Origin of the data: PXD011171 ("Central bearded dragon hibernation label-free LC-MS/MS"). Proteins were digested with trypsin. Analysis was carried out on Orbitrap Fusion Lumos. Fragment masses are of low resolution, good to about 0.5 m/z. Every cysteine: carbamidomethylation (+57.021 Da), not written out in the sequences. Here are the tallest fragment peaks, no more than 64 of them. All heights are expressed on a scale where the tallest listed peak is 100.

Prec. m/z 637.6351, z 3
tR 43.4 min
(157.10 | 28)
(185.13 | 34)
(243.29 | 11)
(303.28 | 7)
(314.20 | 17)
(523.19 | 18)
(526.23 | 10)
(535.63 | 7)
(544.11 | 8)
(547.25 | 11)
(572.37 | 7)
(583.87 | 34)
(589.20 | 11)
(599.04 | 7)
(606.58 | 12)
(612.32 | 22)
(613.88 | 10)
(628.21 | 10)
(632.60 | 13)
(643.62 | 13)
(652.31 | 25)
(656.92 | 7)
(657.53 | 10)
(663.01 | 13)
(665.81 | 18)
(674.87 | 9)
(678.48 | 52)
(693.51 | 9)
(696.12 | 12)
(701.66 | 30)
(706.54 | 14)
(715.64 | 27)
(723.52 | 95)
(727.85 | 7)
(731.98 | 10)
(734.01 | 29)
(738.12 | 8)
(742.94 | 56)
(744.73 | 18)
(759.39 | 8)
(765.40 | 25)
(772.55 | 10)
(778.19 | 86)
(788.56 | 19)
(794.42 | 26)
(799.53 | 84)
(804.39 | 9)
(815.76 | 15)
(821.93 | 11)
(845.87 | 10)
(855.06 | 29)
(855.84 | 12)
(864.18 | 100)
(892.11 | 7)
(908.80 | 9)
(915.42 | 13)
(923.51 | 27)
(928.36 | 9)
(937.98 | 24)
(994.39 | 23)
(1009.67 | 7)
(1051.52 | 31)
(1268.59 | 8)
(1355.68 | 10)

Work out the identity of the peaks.
y2 303.28, y4 523.19, y5 652.31, y7 794.42, y8 923.51, y9 1051.52, y9++ 526.23, y10++ 606.58, y11 1268.59, y12 1355.68, y12++ 678.48, y13++ 742.94, y14++ 799.53, y15++ 864.18, b2 185.13, b3 314.20, b14++ 723.52, y13-H2O++ 734.01, y15-H2O++ 855.06, a2 or y1-H2O 157.10

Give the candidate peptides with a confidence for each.
ALELESGCKEAAEGYQR
Estimated probability: 0.99

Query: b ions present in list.
b2, b3 and b14.

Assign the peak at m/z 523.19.
m/z 523.19 corresponds to y4, i.e. the last 4 residues (GYQR), charge 1+.